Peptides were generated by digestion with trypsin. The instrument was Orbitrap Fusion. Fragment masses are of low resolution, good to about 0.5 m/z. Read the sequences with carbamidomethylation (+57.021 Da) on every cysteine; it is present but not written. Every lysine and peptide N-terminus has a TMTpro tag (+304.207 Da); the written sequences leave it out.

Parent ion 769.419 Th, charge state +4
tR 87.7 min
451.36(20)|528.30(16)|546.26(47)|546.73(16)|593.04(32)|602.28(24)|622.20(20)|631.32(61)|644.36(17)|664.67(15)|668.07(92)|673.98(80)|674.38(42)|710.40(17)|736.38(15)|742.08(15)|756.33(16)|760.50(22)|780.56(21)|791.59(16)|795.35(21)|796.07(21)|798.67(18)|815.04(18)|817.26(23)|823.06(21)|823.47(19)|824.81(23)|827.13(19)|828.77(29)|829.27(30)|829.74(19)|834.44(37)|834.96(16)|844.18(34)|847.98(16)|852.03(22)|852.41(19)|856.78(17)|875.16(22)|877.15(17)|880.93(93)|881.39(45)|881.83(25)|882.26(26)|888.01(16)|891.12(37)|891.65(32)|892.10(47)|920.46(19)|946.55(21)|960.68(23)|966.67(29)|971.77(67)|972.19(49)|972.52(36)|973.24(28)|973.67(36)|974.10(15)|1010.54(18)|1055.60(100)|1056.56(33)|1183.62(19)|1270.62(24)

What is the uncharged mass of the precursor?
Computed: 3073.647 Da. Method: (m/z − 1.00728) × 4.

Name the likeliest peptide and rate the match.
IVGGWECEKHSQPWQVLVASR
Confidence: very high

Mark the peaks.
1055.60 -> y9, 631.32 -> b4, 546.26 -> a3, 674.38 -> b12(3+), 834.44 -> b9(2+) or y18(3+), 844.18 -> b16(3+), 1056.56 -> y9 iso1, 1270.62 -> y11, 946.55 -> b6 or b11(2+), 1183.62 -> y10, 920.46 -> y13(2+), 1010.54 -> b12(2+), 644.36 -> y6, 528.30 -> y5-17 or y9(2+)